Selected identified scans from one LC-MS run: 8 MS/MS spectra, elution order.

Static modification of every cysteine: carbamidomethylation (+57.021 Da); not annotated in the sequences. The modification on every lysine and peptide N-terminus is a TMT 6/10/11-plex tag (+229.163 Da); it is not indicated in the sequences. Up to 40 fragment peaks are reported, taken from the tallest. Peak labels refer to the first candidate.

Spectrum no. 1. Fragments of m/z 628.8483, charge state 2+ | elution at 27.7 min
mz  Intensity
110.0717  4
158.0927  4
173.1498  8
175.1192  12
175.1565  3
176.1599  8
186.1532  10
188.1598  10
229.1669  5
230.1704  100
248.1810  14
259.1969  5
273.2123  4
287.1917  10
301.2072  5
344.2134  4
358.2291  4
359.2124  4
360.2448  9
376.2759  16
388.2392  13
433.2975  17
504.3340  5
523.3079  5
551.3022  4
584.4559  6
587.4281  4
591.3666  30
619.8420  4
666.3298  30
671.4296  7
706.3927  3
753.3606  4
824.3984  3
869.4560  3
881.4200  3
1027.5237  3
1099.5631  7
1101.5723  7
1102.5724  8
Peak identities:
y1 +K: 376.28
y2 +G: 433.30
y3 +A: 504.33
y4 +S: 591.37
y5 +D: 706.39
y6 +Y: 869.46
b1 +G: 287.19
b2 +T: 388.24
b3 +Y: 551.30
b4 +D: 666.33
b5 +S: 753.36
b6 +A: 824.40
b7 +G: 881.42
a1: 259.20
a2: 360.24
a3: 523.31
parent-H2O++: 619.84
tag ion: 230.17
Best match: GTYDSAGK
Estimated confidence: 99%
Competing matches: n/a
PTMs: only the fixed ones
Protein's organism: Emiliania huxleyi

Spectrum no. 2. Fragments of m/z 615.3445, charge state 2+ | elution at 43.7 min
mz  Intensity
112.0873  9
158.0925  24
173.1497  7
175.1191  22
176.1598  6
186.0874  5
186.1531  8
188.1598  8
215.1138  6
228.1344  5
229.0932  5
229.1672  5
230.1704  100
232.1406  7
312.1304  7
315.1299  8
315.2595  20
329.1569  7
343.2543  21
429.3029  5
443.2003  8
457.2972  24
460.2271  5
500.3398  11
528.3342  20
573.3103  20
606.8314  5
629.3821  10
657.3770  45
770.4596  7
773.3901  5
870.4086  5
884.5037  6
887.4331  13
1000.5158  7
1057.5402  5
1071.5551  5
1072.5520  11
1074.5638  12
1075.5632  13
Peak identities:
y1 +R: 175.12
y2 +G: 232.14
y4 +NN: 460.23
y5 +I: 573.31
y7 +AE: 773.39
y8 +N: 887.43
b1 +L: 343.25
b2 +N: 457.30
b3 +A: 528.33
b4 +E: 657.38
b5 +I: 770.46
b6 +N: 884.50
y1-NH3: 158.09
y2-NH3: 215.11
y3-NH3: 329.16
y4-NH3: 443.20
y8-NH3: 870.41
a1: 315.26
a2: 429.30
a3: 500.34
a4: 629.38
parent-NH3++: 606.83
NA internal: 186.09
IN internal: 228.13
NN internal: 229.09
NAE internal: 315.13
imm(R-NH3): 112.09
tag ion: 230.17
Best match: LNAEINNGR
Estimated confidence: 99%
Competing matches: n/a
PTMs: only the fixed ones

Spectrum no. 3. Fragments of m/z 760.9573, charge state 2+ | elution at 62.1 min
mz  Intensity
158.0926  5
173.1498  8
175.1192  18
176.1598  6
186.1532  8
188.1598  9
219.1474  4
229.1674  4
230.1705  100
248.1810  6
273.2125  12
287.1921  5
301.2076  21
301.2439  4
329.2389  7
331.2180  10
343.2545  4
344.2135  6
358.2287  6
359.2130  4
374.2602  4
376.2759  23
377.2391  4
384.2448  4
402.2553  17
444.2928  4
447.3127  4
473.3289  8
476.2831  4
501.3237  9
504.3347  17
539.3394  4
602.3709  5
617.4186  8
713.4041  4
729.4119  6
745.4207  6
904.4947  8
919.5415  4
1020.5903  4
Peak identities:
y1 +K: 376.28
y2 +A: 447.31
y3 +G: 504.33
y4 +I: 617.42
y7 +SSQ: 919.54
y8 +T: 1020.59
b1 +A: 301.21
b2 +T: 402.26
b3 +V: 501.32
b4 +T: 602.37
b7 +SSQ: 904.49
b2-H2O: 384.24
a1: 273.21
a2: 374.26
a3: 473.33
tag ion: 230.17
Best match: ATVTSSQIGAK
Estimated confidence: 99%
Competing matches: n/a
PTMs: only the fixed ones
Protein's organism: Emiliania huxleyi

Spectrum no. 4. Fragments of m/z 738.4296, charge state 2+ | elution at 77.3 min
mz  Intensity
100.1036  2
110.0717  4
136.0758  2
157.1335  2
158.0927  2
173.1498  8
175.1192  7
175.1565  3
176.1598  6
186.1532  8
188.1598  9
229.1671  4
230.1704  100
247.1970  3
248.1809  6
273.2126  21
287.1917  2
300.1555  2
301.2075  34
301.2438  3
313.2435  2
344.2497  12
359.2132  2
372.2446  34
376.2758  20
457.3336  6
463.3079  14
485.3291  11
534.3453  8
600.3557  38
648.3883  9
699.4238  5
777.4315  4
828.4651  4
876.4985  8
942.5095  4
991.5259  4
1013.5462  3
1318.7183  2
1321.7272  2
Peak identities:
y1 +K: 376.28
y2 +S: 463.31
y3 +A: 534.35
y4 +N: 648.39
y5 +E: 777.43
y6 +V: 876.50
y7 +D: 991.53
b1 +A: 301.21
b2 +A: 372.24
b3 +I: 485.33
b4 +D: 600.36
b5 +V: 699.42
b6 +E: 828.47
b7 +N: 942.51
b8 +A: 1013.55
a1: 273.21
a2: 344.25
a3: 457.33
AID internal: 300.16
tag ion: 230.17
Best match: AAIDVENASK
Estimated confidence: 99%
Competing matches: n/a
PTMs: only the fixed ones
Protein's organism: Emiliania huxleyi

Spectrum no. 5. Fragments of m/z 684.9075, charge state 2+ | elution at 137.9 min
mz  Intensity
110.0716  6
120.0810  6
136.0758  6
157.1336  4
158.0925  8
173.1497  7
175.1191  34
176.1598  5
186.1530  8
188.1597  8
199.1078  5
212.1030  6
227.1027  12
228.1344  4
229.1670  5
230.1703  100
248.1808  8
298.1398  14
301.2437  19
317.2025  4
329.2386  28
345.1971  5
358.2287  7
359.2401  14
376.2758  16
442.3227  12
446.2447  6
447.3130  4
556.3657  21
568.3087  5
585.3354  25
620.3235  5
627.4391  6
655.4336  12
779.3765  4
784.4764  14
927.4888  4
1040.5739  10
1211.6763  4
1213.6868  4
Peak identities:
y1 +R: 175.12
y3 +AL: 359.24
y5 +PE: 585.34
y8 +NVE: 927.49
y9 +L: 1040.57
b1 +V: 329.24
b2 +L: 442.32
b3 +N: 556.37
b4 +V: 655.43
b5 +E: 784.48
y1-NH3: 158.09
y5-NH3: 568.31
a1: 301.24
a4: 627.44
EP-CO internal: 199.11
EP internal: 227.10
LN internal: 228.13
PEA internal: 298.14
tag ion: 230.17
Best match: VLNVEPEALR
Estimated confidence: 99%
Competing matches: n/a
PTMs: only the fixed ones

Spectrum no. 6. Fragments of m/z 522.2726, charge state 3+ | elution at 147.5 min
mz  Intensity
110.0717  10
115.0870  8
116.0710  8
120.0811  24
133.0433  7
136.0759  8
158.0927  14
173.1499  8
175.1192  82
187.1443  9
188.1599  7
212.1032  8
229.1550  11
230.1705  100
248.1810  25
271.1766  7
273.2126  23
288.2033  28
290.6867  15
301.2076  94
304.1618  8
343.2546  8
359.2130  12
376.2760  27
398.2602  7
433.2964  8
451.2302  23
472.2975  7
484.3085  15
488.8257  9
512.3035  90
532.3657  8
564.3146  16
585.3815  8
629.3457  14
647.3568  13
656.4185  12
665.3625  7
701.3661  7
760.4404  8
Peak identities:
y1 +R: 175.12
y2 +E: 304.16
y3 +F: 451.23
y4 +L: 564.31
y5 +T: 665.36
b1 +A: 301.21
b2 +P: 398.26
b3 +N: 512.30
y1-NH3: 158.09
y5-H2O: 647.36
a1: 273.21
a3: 484.31
PN internal: 212.10
imm(F): 120.08
imm(C(cam)): 133.04
tag ion: 230.17
Best match: APNIDCTLFER
Estimated confidence: 99%
Competing matches: n/a
PTMs: only the fixed ones

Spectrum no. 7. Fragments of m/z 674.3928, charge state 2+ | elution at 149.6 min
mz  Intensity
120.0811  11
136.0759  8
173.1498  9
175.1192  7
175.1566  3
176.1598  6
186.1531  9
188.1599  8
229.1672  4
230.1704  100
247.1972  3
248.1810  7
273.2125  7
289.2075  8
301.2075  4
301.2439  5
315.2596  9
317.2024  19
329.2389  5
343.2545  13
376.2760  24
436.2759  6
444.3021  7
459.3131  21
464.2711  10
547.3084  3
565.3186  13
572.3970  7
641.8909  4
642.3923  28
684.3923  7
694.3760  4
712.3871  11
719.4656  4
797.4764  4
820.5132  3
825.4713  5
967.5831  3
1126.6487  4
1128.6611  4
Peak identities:
y1 +K: 376.28
b1 +S: 317.20
b2 +F: 464.27
b3 +T: 565.32
b4 +F: 712.39
b5 +I: 825.47
y2-CH4SO: 459.31
y3-CH4SO: 572.40
y4-CH4SO: 719.47
y5-CH4SO: 820.51
y6-CH4SO: 967.58
b3-H2O: 547.31
b4-H2O: 694.38
a1: 289.21
a2: 436.28
a4: 684.39
a5: 797.48
parent-CH4SO++: 642.39
imm(F): 120.08
tag ion: 230.17
Best match: SFTFIM[Oxidation]K
Estimated confidence: 99%
Competing matches: n/a
PTMs: oxidation on M6
Protein's organism: Emiliania huxleyi

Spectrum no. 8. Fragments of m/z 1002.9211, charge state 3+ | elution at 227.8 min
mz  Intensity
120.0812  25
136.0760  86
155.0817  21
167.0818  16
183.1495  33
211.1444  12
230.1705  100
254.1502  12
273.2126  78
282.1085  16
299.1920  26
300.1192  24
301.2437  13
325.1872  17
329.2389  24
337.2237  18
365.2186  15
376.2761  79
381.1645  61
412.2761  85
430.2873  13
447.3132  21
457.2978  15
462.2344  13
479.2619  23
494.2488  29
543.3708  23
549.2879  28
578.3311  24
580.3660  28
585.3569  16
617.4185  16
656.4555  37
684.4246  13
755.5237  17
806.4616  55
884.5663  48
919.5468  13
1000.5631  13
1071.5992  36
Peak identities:
y1 +K: 376.28
y3 +GF: 580.37
y5 +PE: 806.46
y6 +L: 919.55
b1 +V: 329.24
b2 +Q: 457.30
b3 +Q: 585.36
b4 +V: 684.42
b8: 1000.56
b9 +A: 1071.60
a1: 301.24
PLN internal: 325.19
PGPL internal: 365.22
PGPLN internal: 479.26
PGPLNV internal: 578.33
imm(F): 120.08
tag ion: 230.17
Best match: VQQVTASGAPGPLNVGAVVILPEGFK
Estimated confidence: 90%
Competing matches: n/a
PTMs: only the fixed ones
Protein's organism: Emiliania huxleyi

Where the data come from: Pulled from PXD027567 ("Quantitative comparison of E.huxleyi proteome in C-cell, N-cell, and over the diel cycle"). Sampled organism(s): Emiliania huxleyi. Enzymatic digestion was performed using trypsin. Instrument: Q Exactive HF, HCD.